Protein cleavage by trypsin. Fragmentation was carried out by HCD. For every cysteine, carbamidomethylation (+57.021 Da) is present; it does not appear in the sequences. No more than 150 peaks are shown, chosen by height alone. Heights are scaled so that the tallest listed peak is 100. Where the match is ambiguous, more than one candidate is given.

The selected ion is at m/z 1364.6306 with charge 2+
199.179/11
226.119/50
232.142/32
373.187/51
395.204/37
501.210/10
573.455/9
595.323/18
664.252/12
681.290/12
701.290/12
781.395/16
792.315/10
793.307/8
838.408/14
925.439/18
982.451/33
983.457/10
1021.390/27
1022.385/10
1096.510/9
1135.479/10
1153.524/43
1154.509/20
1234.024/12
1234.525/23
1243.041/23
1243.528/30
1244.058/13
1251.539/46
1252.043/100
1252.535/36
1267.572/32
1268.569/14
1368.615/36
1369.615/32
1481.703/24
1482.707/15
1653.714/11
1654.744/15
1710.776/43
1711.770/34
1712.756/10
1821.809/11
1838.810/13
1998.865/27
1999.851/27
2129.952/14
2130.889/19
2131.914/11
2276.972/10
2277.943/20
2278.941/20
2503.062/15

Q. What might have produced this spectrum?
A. IIPQFMCQGGDITNGNGSGGESIYGR
Posterior probability: 99%

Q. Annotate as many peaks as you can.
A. 199.179: a2 | 226.119: PQ internal | 232.142: y2 | 373.187: PQF internal | 395.204: y3 | 595.323: y5 | 781.395: y7 | 792.315: PQFMCQ internal | 838.408: y8 | 925.439: y9 | 982.451: y10 | 983.457: y10 M+1 | 1096.510: y11 | 1153.524: y12 | 1243.041: y24-NH3 2+ | 1251.539: y24 2+ | 1252.043: y24 2+ M+1 | 1252.535: y24 2+ M+2 | 1267.572: y13 | 1268.569: y13 M+1 | 1368.615: y14 | 1369.615: y14 M+1 | 1481.703: y15 | 1482.707: y15 M+1 | 1710.776: y18 | 1711.770: y18 M+1 | 1821.809: y19-NH3 | 1838.810: y19 | 1998.865: y20 | 2276.972: y22

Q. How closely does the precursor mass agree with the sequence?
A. The theoretical m/z is 1364.6263, which gives an error of +3.1 ppm.

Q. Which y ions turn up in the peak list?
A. y2, y3, y5, y7, y8, y9, y10, y11, y12, y13, y14, y15, y18, y19, y20, y22 and y24.

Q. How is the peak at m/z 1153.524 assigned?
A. The peak at m/z 1153.524 is the ion y12, which here means the last 12 residues (GNGSGGESIYGR), charge 1+.